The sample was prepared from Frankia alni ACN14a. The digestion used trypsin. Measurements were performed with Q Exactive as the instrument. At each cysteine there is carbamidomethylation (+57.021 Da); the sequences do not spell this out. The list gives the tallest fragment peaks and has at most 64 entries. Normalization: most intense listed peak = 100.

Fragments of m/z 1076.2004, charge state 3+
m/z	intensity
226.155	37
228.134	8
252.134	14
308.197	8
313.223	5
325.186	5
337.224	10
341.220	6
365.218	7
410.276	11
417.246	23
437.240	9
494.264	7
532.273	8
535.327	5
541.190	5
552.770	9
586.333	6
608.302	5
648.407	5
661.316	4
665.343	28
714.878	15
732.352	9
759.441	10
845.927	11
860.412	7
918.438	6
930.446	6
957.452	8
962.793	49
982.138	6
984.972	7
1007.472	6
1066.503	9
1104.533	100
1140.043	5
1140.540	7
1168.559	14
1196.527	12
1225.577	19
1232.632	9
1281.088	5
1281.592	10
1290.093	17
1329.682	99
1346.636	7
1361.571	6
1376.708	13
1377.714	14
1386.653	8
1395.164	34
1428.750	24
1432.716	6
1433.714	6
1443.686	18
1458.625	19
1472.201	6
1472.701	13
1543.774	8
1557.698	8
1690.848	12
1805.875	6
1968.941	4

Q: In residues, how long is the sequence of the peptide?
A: 28 residues long.

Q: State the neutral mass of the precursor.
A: Using (m/z − 1.00728) × 3, the mass is 3225.579 Da.

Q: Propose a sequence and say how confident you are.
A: LGIGPPIENGFYYDFDVPKPFQAEDLER (confident, 99%)

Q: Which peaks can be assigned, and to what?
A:
internal PK: 226.16
internal GIG: 228.13
internal GPP: 252.13
internal PPI: 308.20
a4: 313.22
internal GIGP: 325.19
b4: 341.22
internal IGPP: 365.22
y3: 417.25
internal PPIE: 437.24
y4: 532.27
b6: 535.33
internal YDFD: 541.19
y9²⁺: 552.77
y10-NH3²⁺: 608.30
b7: 648.41
y5: 661.32
y11²⁺: 665.34
y12²⁺: 714.88
y6: 732.35
b8-H2O: 759.44
y14²⁺: 845.93
y7: 860.41
y16²⁺: 984.97
y8: 1007.47
y17²⁺: 1066.50
y9: 1104.53
y18²⁺: 1140.04
y18²⁺ isotope: 1140.54
y19²⁺: 1168.56
y20²⁺: 1225.58
y10: 1232.63
y21-H2O²⁺: 1281.09
y21-H2O²⁺ isotope: 1281.59
y21²⁺: 1290.09
y11: 1329.68
y22²⁺: 1346.64
y23-NH3²⁺: 1386.65
y23²⁺: 1395.16
y12: 1428.75
y24²⁺: 1443.69
y25²⁺: 1472.20
y25²⁺ isotope: 1472.70
y13: 1543.77
y14: 1690.85
y15: 1805.88
y16: 1968.94

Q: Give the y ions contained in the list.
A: y3, y4, y5, y6, y7, y8, y9, y10, y11, y12, y13, y14, y15, y16, y17, y18, y19, y20, y21, y22, y23, y24 and y25.